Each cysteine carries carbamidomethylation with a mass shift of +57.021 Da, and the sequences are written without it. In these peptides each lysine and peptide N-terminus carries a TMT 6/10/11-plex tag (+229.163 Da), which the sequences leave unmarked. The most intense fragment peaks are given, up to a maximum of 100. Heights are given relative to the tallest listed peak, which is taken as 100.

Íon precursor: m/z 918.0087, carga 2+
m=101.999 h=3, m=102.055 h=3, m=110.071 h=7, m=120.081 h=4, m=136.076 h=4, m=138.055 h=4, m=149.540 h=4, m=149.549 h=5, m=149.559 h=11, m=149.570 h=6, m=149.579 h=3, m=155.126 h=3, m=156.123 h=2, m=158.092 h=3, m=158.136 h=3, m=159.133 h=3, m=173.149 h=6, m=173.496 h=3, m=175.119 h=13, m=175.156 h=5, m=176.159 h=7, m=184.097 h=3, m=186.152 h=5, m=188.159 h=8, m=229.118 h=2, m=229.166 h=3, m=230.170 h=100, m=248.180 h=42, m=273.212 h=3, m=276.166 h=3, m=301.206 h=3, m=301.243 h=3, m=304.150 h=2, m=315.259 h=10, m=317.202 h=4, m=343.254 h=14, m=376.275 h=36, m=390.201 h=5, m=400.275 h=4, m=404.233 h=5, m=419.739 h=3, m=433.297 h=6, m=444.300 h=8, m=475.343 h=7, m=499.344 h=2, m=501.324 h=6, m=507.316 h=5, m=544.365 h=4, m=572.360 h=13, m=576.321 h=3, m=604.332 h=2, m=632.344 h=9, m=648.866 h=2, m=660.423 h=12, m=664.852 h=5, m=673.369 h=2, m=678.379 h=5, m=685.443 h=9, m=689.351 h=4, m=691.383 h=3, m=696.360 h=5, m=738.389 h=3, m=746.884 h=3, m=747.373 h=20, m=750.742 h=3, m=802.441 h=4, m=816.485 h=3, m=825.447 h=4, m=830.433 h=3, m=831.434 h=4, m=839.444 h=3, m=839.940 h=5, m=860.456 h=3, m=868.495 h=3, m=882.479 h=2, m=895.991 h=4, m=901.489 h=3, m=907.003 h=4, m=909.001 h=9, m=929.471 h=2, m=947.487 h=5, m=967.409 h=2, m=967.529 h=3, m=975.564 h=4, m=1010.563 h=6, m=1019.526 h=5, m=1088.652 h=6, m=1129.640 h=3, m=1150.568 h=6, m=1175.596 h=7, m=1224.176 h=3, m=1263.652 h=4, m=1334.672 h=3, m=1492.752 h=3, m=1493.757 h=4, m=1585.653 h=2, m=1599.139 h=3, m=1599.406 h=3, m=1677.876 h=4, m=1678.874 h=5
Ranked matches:
1. SSLDDLSIDGQVK (very strong)
Mods: only the fixed ones
Intensity explained: 36%
Order not shown by the fragments: L3-D4, I8-D9, G10-Q11
Explained peaks: 230.170 tag ion | 317.202 b1 | 376.275 y1 | 404.233 b2 | 475.343 y2 | 632.344 b4 | 660.423 y4 | 747.373 b5 | 860.456 b6 | 909.001 parent-H2O^2+ | 929.471 b7-H2O | 947.487 b7 | 975.564 y7 | 1088.652 y8 | 1175.596 b9

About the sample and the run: Biological source: Sus scrofa domesticus. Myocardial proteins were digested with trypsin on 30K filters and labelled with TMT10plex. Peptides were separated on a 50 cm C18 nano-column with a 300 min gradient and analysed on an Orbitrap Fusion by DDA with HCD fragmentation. The protease used was trypsin. The spectra come from Orbitrap Fusion, and fragmentation was by HCD.